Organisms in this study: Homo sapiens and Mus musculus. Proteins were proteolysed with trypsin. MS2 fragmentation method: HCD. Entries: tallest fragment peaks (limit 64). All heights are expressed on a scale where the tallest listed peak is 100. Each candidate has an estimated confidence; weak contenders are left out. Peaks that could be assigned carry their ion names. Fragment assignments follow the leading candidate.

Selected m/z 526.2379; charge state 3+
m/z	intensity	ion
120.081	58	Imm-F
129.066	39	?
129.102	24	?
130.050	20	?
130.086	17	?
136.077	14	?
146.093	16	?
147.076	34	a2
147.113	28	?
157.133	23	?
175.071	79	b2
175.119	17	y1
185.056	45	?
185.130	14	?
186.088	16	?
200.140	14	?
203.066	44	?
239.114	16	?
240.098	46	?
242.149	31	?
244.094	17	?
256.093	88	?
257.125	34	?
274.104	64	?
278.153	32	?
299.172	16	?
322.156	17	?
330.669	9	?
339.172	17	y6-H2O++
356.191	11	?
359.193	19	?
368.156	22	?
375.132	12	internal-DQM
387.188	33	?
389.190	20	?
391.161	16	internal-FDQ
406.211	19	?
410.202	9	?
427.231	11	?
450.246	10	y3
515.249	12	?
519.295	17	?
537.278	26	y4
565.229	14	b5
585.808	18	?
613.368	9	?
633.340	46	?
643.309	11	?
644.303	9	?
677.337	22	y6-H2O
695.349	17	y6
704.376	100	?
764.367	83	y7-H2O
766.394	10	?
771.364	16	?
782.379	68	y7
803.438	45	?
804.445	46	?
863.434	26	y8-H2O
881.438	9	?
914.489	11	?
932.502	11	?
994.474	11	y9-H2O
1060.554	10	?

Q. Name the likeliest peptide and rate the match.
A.
1) SSFDQMVSGTSFQR, probability 0.99
Likely co-fragmented peptide: DSAIQQQVANLQMK, charge 3, m/z 525.27; its peaks: 147.113: y1, 203.066: b2, 274.104: b3, 278.153: y2, 387.188: b4, 406.211: y3, 515.249: b5, 519.295: y4, 633.340: y5, 643.309: b6, 704.376: y6, 771.364: b7